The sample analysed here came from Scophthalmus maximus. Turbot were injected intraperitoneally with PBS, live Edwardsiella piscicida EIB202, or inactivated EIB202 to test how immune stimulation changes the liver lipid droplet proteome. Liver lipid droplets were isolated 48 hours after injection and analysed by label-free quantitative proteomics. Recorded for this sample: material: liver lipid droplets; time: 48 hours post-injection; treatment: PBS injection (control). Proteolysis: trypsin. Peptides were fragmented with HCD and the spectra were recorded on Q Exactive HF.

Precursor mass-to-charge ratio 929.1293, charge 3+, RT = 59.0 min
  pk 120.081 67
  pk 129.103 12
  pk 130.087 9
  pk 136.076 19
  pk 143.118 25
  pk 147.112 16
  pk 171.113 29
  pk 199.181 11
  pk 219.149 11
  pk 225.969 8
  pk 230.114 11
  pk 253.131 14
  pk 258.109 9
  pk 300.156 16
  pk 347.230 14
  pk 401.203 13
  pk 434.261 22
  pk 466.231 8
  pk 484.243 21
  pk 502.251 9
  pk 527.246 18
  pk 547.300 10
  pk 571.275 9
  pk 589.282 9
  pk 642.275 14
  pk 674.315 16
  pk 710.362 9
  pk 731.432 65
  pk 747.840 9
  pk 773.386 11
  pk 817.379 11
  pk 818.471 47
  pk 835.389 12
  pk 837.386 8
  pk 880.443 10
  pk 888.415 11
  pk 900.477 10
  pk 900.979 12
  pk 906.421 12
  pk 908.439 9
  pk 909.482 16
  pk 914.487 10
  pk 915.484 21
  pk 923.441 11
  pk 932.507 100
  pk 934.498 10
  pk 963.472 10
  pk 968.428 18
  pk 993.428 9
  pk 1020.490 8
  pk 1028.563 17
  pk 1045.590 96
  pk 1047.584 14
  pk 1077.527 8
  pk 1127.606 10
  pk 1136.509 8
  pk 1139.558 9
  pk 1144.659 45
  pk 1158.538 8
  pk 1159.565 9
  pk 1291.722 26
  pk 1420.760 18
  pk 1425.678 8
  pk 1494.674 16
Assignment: GLETTSTYDPATQEFVLNSPTVSSIK
How sure: near certain
Calculated mass: 2784.3705 Da
Backbone bonds with an ion: 17 of 25
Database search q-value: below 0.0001
Fragment annotation:
  pk 120.081 67 imm F
  pk 129.103 12 y1-18
  pk 130.087 9 y1-17
  pk 136.076 19 imm Y
  pk 143.118 25 a2
  pk 147.112 16 y1
  pk 171.113 29 b2
  pk 199.181 11 unassigned
  pk 219.149 11 unassigned
  pk 225.969 8 unassigned
  pk 230.114 11 int(TQ)
  pk 253.131 14 unassigned
  pk 258.109 9 int(QE)
  pk 300.156 16 b3
  pk 347.230 14 y3
  pk 401.203 13 b4
  pk 434.261 22 y4
  pk 466.231 8 unassigned
  pk 484.243 21 b5-18
  pk 502.251 9 b5
  pk 527.246 18 int(PATQE)
  pk 547.300 10 unassigned
  pk 571.275 9 b6-18
  pk 589.282 9 b6
  pk 642.275 14 unassigned
  pk 674.315 16 int(PATQEF)
  pk 710.362 9 unassigned
  pk 731.432 65 y7
  pk 747.840 9 unassigned
  pk 773.386 11 unassigned
  pk 817.379 11 unassigned
  pk 818.471 47 y8
  pk 835.389 12 b8-18
  pk 837.386 8 unassigned
  pk 880.443 10 unassigned
  pk 888.415 11 unassigned
  pk 900.477 10 y17-18^2
  pk 900.979 12 y17-17^2
  pk 906.421 12 unassigned
  pk 908.439 9 unassigned
  pk 909.482 16 y17^2
  pk 914.487 10 y9-18
  pk 915.484 21 y9-17
  pk 923.441 11 parent-17^3
  pk 932.507 100 y9
  pk 934.498 10 unassigned
  pk 963.472 10 unassigned
  pk 968.428 18 b9
  pk 993.428 9 unassigned
  pk 1020.490 8 unassigned
  pk 1028.563 17 y10-17
  pk 1045.590 96 y10
  pk 1047.584 14 unassigned
  pk 1077.527 8 unassigned
  pk 1127.606 10 unassigned
  pk 1136.509 8 b11
  pk 1139.558 9 unassigned
  pk 1144.659 45 y11
  pk 1158.538 8 unassigned
  pk 1159.565 9 unassigned
  pk 1291.722 26 y12
  pk 1420.760 18 y13
  pk 1425.678 8 unassigned
  pk 1494.674 16 b14